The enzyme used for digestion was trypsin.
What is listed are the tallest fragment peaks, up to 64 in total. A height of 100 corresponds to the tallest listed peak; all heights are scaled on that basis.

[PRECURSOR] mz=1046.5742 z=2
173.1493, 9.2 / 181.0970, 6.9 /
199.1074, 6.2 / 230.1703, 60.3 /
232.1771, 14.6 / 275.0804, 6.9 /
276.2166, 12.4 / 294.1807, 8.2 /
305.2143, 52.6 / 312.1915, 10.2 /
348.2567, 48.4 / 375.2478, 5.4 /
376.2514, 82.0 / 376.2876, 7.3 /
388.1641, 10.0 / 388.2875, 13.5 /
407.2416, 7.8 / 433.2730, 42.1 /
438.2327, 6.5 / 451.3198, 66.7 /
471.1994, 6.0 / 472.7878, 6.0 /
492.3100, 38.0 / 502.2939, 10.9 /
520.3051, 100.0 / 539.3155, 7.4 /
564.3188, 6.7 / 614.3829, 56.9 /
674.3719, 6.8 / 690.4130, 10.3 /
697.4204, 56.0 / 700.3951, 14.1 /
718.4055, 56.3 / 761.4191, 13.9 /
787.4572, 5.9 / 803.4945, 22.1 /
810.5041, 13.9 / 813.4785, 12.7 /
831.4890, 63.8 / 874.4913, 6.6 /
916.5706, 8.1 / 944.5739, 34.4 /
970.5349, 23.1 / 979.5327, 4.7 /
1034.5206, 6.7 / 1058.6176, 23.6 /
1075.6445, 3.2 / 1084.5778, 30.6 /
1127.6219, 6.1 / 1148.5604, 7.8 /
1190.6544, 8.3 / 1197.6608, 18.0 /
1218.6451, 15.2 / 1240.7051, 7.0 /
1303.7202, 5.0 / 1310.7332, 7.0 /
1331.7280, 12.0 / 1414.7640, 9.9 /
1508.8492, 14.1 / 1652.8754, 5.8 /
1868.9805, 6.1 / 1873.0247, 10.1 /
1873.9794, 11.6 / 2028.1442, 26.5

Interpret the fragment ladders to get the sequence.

The precursor, m/z 1046.5742 with charge state 2+, has neutral mass 2091.134 Da.

y fragments, read from the C-terminus, starting with one water and one proton (19.018):
y1 451.3198: +432.3020 = K(+304.21)
y2 614.3829: +163.0631 = Y
y3 761.4191: +147.0362 = M(+15.99)
Remaining mass between the last y ion and MH+: 1330.72 = an open gap

b series, reading in from the N-terminus, initial value a proton (1.007):
b1 376.2514: +375.2441 = A with the terminal +304.21
b2 433.2730: +57.0216 = G
b3 520.3051: +87.0321 = S
b5 718.4055: +198.1004 = a gap that fits P + T (order open)
b6 831.4890: +113.0835 = L/I
b7 944.5739: +113.0849 = L/I
b8 1058.6176: +114.0437 = N
b9 1218.6451: +160.0275 = C(+57.02)
b10 1331.7280: +113.0829 = L/I
MH+ minus water minus the last b ion: 742.40 = an open gap

Sequence with mass gaps: [TMTpro]-AGS[198.1004]LLNC[Carbamidomethyl]LM[Oxidation]YK[TMTpro]. Mass does not tell L from I, so L stands for either.

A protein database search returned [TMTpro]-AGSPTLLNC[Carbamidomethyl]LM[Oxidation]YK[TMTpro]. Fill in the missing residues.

The gap of 198.1004 is PT, calculated 198.100.
Its calculated mass is 2091.135 Da, and the precursor gives 2091.134.

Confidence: near certain, 99%
Ions assigned: 181.0970 -> internal-PT-H2O, 199.1074 -> internal-PT, 275.0804 -> internal-NC[Carbamidomethyl], 294.1807 -> internal-PTL-H2O, 305.2143 -> tag ion, 312.1915 -> internal-PTL, 348.2567 -> a1+, 376.2514 -> b1+, 388.1641 -> internal-LNC[Carbamidomethyl], 433.2730 -> b2+, 451.3198 -> y1+, 492.3100 -> a3+, 502.2939 -> b3-H2O+, 520.3051 -> b3+, 539.3155 -> internal-PTLLN, 614.3829 -> y2+, 690.4130 -> a5+, 697.4204 -> y3-CH4SO+, 700.3951 -> b5-H2O+, 718.4055 -> b5+, 761.4191 -> y3+, 803.4945 -> a6+, 810.5041 -> y4-CH4SO+, 813.4785 -> b6-H2O+, 831.4890 -> b6+, 944.5739 -> b7+, 970.5349 -> y5-CH4SO+, 1058.6176 -> b8+, 1084.5778 -> y6-CH4SO+, 1190.6544 -> a9+, 1197.6608 -> y7-CH4SO+, 1218.6451 -> b9+, 1331.7280 -> b10+, 1414.7640 -> b11-CH4SO+, 1508.8492 -> y10-CH4SO+